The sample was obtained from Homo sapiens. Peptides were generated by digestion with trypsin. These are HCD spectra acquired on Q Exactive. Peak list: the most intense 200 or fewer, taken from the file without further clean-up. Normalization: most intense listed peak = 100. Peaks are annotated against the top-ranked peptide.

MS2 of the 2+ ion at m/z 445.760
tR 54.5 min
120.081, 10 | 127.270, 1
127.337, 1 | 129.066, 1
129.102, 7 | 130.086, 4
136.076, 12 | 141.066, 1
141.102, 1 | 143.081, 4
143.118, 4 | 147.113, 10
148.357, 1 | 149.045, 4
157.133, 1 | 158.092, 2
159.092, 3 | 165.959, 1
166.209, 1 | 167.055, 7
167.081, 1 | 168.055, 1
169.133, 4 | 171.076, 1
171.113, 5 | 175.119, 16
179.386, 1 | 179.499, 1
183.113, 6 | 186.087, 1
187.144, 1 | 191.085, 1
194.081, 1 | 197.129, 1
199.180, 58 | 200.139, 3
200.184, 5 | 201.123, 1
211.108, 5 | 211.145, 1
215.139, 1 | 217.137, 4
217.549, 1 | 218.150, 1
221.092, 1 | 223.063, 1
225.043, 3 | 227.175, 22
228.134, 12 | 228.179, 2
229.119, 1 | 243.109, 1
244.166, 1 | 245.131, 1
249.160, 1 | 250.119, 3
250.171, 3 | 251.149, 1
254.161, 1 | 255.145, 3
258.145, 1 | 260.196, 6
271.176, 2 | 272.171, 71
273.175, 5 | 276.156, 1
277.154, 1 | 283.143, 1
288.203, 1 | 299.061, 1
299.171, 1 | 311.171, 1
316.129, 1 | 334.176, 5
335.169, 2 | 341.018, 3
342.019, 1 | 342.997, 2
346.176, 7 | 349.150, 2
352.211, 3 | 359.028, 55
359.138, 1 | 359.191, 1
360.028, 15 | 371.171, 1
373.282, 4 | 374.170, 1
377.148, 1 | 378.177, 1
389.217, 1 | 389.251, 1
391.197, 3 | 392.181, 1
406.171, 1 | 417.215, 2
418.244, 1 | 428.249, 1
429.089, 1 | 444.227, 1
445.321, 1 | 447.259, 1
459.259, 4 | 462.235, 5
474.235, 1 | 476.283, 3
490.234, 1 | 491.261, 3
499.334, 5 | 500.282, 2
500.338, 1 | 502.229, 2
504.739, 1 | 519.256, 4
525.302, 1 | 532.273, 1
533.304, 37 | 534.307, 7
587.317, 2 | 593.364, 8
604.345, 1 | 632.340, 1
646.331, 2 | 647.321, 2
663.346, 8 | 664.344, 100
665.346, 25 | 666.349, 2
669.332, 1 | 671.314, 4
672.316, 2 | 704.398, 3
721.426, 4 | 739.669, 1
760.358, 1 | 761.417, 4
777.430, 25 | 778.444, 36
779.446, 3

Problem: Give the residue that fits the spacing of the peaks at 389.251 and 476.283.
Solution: The difference is 87.032, which corresponds to serine (S), residue mass 87.032.

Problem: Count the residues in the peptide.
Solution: Number of residues: 8.

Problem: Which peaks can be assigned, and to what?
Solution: y1 = 175.119; y2 = 288.203; y3 = 389.251; y4 = 476.283; y5 = 533.304; y6 = 664.344; y7 = 777.430; y7++ = 389.217; b2 = 227.175; y1-NH3 = 158.092; y2-NH3 = 271.176; y4-NH3 = 459.259; y6-H2O = 646.331; y6-NH3 = 647.321; a2 = 199.180; int(TL-CO) = 187.144; int(TL-H2O) = 197.129; int(TL) = 215.139; int(LM-CO) = 217.137; int(LM) = 245.131; int(GSTL) = 359.191; int(MGST) = 377.148; a2 isotope = 200.184; b2 isotope = 228.179; y5 isotope = 534.307; y6 isotope = 665.346; y6 2nd isotope = 666.349

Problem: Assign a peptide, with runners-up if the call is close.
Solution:
- ILMGSTLR [99%]

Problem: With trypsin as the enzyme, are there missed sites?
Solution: None.